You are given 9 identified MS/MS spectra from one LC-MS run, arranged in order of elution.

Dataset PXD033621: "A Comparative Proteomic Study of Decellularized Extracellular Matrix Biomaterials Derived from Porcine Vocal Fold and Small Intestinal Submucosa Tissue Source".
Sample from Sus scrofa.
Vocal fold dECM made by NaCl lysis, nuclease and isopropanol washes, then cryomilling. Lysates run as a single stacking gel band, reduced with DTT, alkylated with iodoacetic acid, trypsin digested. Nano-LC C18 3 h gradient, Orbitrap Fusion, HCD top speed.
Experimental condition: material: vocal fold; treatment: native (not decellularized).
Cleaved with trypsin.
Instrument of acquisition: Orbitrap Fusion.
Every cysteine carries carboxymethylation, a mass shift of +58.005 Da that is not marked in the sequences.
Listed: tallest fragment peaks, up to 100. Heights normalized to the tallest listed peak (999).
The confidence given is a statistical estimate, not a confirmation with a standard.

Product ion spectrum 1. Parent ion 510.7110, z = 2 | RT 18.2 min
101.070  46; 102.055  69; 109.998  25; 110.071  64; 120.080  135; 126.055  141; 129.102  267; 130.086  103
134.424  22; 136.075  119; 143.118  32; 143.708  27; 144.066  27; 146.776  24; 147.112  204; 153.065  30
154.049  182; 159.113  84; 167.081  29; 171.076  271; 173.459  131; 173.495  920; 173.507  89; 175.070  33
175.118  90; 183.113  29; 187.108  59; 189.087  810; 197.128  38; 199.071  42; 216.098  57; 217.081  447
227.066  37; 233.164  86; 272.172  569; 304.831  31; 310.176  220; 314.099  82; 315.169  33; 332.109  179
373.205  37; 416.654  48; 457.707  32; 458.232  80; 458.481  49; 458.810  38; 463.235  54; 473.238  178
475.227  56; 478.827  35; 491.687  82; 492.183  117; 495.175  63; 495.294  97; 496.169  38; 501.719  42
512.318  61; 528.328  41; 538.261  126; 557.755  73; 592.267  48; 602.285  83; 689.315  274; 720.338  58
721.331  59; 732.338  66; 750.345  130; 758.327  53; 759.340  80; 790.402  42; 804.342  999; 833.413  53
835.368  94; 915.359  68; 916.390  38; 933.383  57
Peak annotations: 147.112 = y1 +K; 310.176 = y2 +Y; 473.238 = y3 +Y; 602.285 = y4 +E; 689.315 = y5 +S; 804.342 = y6 +D; 933.383 = y7 +E; 217.081 = b2 +SE; 332.109 = b3 +D; 129.102 = y1-H2O; 130.086 = y1-NH3; 199.071 = b2-H2O; 314.099 = b3-H2O; 189.087 = a2; 495.175 = int(DSEY); 102.055 = imm E; 136.075 = imm Y
Putative peptide: SEDSEYYK
Confidence: high, 99%
Elemental formula: C44H61N9O19 | Precursor mass error: -0.9 ppm | Precursor neutral mass: 1019.407 Da

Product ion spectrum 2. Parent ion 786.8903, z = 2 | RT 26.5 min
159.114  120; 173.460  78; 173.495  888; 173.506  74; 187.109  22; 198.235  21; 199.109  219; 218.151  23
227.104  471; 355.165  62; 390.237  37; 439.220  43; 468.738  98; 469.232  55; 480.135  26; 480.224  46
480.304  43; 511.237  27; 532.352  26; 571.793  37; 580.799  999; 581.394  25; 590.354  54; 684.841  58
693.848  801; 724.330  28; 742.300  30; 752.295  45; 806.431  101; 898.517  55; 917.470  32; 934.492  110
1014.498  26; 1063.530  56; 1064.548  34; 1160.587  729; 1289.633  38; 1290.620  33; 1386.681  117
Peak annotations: 218.151 = y2 +AK; 390.237 = y4 +TA; 590.354 = y6 +TV; 806.431 = y8 +SE; 934.492 = y9 +Q; 1063.530 = y10 +E; 1160.587 = y11 +P; 580.799 = y11^2+; 1289.633 = y12 +E; 1386.681 = y13 +P; 693.848 = y13^2+; 187.109 = b2 +SV; 917.470 = y9-NH3; 571.793 = y11-H2O^2+; 684.841 = y13-H2O^2+; 159.114 = a2; 199.109 = int(PE-CO); 227.104 = int(PE); 355.165 = int(PEQ)
Putative peptide: SVPEPEQSETVTAAK
Confidence: high, 99%
Elemental formula: C66H109N17O27 | Precursor mass error: -1.2 ppm | Precursor neutral mass: 1571.766 Da

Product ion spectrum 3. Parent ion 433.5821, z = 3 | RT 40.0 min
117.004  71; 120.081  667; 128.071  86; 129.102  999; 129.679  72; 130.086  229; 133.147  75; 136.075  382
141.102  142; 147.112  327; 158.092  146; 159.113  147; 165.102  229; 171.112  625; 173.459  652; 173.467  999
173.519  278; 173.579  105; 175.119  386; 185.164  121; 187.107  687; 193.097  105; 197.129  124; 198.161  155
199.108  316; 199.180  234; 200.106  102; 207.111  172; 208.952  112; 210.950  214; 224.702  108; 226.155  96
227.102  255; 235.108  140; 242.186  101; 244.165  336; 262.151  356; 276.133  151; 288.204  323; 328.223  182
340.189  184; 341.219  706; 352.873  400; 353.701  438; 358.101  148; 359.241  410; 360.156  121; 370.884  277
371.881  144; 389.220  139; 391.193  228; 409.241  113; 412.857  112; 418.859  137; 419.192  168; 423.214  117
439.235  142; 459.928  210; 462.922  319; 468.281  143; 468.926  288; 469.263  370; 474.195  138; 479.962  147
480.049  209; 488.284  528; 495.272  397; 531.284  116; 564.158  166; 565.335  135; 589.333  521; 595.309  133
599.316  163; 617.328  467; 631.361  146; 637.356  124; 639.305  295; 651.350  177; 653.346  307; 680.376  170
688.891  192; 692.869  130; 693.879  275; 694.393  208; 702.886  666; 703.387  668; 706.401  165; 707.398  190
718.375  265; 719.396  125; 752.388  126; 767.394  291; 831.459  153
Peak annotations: 175.119 = y1 +R; 288.204 = y2 +L; 359.241 = y3 +A; 488.284 = y4 +E; 617.328 = y5 +E; 718.375 = y6 +T; 831.459 = y7 +L; 242.186 = b2 +LK; 468.281 = b4 +PE; 158.092 = y1-NH3; 599.316 = y5-H2O
Putative peptide: LKPELTEEALR
Confidence: fairly high, 90%
Elemental formula: C57H99N15O19 | Precursor mass error: +0.2 ppm | Precursor neutral mass: 1297.724 Da

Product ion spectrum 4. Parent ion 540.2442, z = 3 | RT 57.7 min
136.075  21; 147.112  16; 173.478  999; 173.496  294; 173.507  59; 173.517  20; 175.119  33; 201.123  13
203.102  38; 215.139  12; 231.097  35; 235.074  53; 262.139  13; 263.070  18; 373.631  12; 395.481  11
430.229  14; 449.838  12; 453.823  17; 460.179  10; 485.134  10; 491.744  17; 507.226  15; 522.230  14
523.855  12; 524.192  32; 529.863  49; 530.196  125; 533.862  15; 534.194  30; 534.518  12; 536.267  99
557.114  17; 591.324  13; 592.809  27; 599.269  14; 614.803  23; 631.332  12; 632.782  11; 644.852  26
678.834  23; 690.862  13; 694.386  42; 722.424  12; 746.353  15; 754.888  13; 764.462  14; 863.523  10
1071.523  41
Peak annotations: 175.119 = y1 +R; 631.332 = y5; 746.353 = y6 +D; 430.229 = y7^2+ +L; 1071.523 = y9 +PD; 536.267 = y9^2+; 592.809 = y10^2+ +I; 678.834 = y12^2+ +GD; 263.070 = b2 +TC; 530.196 = b5-H2O; 235.074 = a2; 136.075 = imm Y
Putative peptide: TCGDIPDLDHGYVR
Confidence: high, 99%
Elemental formula: C68H103N19O25S | Precursor mass error: +0.9 ppm | Precursor neutral mass: 1617.711 Da

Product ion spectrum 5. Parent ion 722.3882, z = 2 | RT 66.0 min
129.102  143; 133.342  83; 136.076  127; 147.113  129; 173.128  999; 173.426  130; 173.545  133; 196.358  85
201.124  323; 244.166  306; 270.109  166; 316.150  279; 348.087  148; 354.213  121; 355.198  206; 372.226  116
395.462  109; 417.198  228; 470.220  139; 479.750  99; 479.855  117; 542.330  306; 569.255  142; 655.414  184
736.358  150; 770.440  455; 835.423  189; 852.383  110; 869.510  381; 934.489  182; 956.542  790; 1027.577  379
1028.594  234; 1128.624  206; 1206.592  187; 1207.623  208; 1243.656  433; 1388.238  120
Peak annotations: 147.113 = y1 +K; 244.166 = y2 +P; 372.226 = y3 +Q; 542.330 = y5 +GI; 655.414 = y6 +L; 770.440 = y7 +D; 869.510 = y8 +V; 956.542 = y9 +S; 1027.577 = y10 +A; 1128.624 = y11 +T; 1243.656 = y12 +D; 201.124 = b2 +SL; 316.150 = b3 +D; 417.198 = b4 +T; 129.102 = y1-H2O; 354.213 = y3-H2O; 355.198 = y3-NH3; 173.128 = a2
Putative peptide: SLDTASVDLGIQPK
Confidence: high, 99%
Elemental formula: C62H106N16O23 | Precursor mass error: +0.1 ppm | Precursor neutral mass: 1442.762 Da

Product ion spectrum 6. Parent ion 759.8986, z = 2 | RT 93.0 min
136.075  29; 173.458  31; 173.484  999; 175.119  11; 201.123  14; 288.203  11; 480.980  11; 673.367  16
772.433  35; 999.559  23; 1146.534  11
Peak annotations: 175.119 = y1 +R; 288.203 = y2 +L; 673.367 = y6; 772.433 = y7 +V; 999.559 = y9 +QV; 201.123 = a2; 136.075 = imm Y
Putative peptide: DLYQQVVAQADLR
Confidence: fairly high, 90%
Elemental formula: C66H107N19O22 | Precursor mass error: -0.8 ppm | Precursor neutral mass: 1517.783 Da

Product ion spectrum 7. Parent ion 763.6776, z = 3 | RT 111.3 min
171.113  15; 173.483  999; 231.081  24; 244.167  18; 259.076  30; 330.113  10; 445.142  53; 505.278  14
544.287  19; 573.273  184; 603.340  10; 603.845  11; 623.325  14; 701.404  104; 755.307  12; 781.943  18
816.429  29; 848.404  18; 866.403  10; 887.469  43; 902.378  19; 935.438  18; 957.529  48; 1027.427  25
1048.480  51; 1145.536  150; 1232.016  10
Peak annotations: 244.167 = y2 +PK; 505.278 = y4 +NF; 701.404 = y6 +PV; 816.429 = y7 +D; 887.469 = y8 +A; 1048.480 = y9 +C; 1145.536 = y10 +P; 573.273 = y10^2+; 171.113 = b2 +AV; 623.325 = b6; 866.403 = b9-H2O; 1027.427 = b10-H2O; 330.113 = int(PCA); 445.142 = int(PCAD)
Putative peptide: AVASFFSSSCVPCADPVNFPK
Confidence: fairly high, 90%
Elemental formula: C102H149N23O33S2 | Precursor mass error: -0.9 ppm | Precursor neutral mass: 2288.011 Da

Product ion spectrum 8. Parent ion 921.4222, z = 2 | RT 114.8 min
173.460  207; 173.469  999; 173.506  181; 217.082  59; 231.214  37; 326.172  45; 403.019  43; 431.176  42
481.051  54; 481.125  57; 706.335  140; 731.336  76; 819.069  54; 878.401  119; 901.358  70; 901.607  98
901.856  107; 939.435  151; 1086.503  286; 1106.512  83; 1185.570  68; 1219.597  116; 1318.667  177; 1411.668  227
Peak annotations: 939.435 = y8; 1086.503 = y9 +F; 1185.570 = y10 +V; 1411.668 = y12 +PE; 706.335 = y12^2+; 217.082 = b2 +DT; 431.176 = b4 +VD; 326.172 = int(PEV)
Putative peptide: DTVDPEVFFNATGCLR
Confidence: fairly high, 90%
Elemental formula: C80H120N20O28S | Precursor mass error: -0.2 ppm | From protein: Plakophilin-1 (PKP1, A0A8D0MVV2) | Position in protein: 397-412 | Precursor neutral mass: 1840.830 Da

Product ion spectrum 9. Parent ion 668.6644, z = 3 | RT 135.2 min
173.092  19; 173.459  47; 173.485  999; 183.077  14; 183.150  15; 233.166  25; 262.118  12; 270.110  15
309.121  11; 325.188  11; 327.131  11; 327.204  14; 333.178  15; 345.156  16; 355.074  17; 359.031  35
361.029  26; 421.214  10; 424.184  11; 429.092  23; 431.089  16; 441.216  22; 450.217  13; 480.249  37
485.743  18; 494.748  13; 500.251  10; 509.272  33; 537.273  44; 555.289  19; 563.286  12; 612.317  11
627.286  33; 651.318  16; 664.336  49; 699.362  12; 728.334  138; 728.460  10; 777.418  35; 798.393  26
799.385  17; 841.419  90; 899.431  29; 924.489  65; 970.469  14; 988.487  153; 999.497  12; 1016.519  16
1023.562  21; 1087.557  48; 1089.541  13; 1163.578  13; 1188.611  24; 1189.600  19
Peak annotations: 333.178 = y3 +GEK; 480.249 = y4 +F; 627.286 = y5 +M[Oxidation]; 728.334 = y6 +T; 841.419 = y7 +L; 421.214 = y7^2+; 988.487 = y8 +F; 494.748 = y8^2+; 1087.557 = y9 +V; 1188.611 = y10 +T; 1016.519 = b10; 1163.578 = b11 +F; 563.286 = y5-CH4SO; 664.336 = y6-CH4SO; 777.418 = y7-CH4SO; 924.489 = y8-CH4SO; 970.469 = y8-H2O; 485.743 = y8-H2O^2+; 1023.562 = y9-CH4SO; 183.077 = b2-H2O; 270.110 = b3-H2O; 327.131 = b4-H2O; 424.184 = b5-H2O; 537.273 = b6-H2O; 651.318 = b7-H2O; 899.431 = b9-H2O; 173.092 = a2; 325.188 = int(PIN)
Putative peptide: EASGPINFTVFLTM[Oxidation]FGEK
Confidence: fairly high, 90%
Elemental formula: C92H138N20O28S | Precursor mass error: +0.2 ppm | Precursor neutral mass: 2002.971 Da